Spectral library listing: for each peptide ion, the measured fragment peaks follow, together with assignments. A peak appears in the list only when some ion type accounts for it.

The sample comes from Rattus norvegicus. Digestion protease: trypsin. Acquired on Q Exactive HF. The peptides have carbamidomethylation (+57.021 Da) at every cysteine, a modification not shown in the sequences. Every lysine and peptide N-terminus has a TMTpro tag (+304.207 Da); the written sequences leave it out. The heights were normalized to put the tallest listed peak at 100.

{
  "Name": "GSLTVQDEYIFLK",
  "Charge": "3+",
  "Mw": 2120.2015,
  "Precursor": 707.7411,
  "ms2": [[120.0807,30,"imm(F)"],[136.0756,60,"imm(Y)"],[217.0817,4,"int(DE-CO)"],[227.0661,8,"int(DE-H2O)"],[228.1341,9,"int(VQ)"],[233.1648,9,"int(IF-CO)"],[244.0927,27,"int(QD)"],[245.0767,18,"int(DE)"],[261.1597,4,"int(IF)"],[293.1130,3,"int(EY)"],[305.2143,10,"tag ion"],[343.1610,14,"int(VQD)"],[355.1246,7,"int(QDE-H2O)"],[362.2357,4,"b1+"],[373.1352,18,"int(QDE)"],[408.1401,5,"int(DEY)"],[444.2084,4,"int(TVQD)"],[449.2678,9,"b2+"],[451.3197,94,"y1+"],[534.3575,4,"a3+"],[562.3518,31,"b3+"],[564.4037,66,"y2+"],[645.3890,49,"b4-H2O+"],[663.3997,100,"b4+"],[711.4723,92,"y3+"],[734.4728,6,"a5+"],[744.4572,47,"b5-H2O+"],[762.4678,98,"b5+"],[824.5563,24,"y4+"],[890.5265,38,"b6+"],[987.5405,8,"b7-H2O+"],[987.6192,7,"y5+"],[1106.6028,5,"a8+"],[1117.5717,3,"b8-NH3+"],[1134.5959,66,"b8+"],[1269.6650,5,"a9+"],[1297.6592,18,"b9+"]]
}
Confidence: 99%